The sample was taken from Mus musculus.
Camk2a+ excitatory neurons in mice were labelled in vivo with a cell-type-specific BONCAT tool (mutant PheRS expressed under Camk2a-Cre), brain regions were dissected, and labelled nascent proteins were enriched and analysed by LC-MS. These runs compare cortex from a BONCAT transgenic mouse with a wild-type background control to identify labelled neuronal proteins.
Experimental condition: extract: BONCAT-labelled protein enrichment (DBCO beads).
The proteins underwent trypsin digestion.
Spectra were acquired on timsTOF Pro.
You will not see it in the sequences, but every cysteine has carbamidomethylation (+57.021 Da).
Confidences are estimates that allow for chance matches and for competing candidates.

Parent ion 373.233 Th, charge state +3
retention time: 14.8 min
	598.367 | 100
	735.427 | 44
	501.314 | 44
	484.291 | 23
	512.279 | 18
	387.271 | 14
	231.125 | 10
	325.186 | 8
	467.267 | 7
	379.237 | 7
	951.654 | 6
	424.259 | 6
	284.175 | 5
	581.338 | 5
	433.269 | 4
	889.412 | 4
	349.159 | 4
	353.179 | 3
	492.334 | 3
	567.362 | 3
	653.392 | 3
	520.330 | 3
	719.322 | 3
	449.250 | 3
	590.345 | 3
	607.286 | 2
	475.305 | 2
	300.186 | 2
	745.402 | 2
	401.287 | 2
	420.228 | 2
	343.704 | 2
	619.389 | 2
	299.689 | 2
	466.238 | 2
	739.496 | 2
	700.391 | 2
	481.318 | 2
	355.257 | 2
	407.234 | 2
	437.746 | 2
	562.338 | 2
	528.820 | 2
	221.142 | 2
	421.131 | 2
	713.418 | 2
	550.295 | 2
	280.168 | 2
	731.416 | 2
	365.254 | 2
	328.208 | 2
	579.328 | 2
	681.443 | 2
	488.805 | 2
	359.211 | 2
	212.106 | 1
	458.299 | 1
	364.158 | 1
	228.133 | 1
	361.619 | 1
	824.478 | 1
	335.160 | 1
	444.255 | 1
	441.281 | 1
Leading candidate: [+27.9949]-LLKHPNIVR [90%]
Elemental formula: C51H88N16O12
Calculated monoisotopic mass: 1116.6768 Da
Intensity explained: 64%
Cleavages seen: 5 of 8
Peak assignments: y(3)+ 387.271, y(4)+ 501.314, y(5)+ 598.367, y(5)++ 299.689, y(6)+ 735.427, y(8)++ 488.805, b(4)+ 520.330, b(6)+ 731.416, y(4)-NH3+ 484.291, y(5)-NH3+ 581.338, b(3)-H2O+ 365.254, b(5)-H2O++ 300.186, b(6)-H2O+ 713.418, int. NI 228.133, int. PNI 325.186, int. HPN 349.159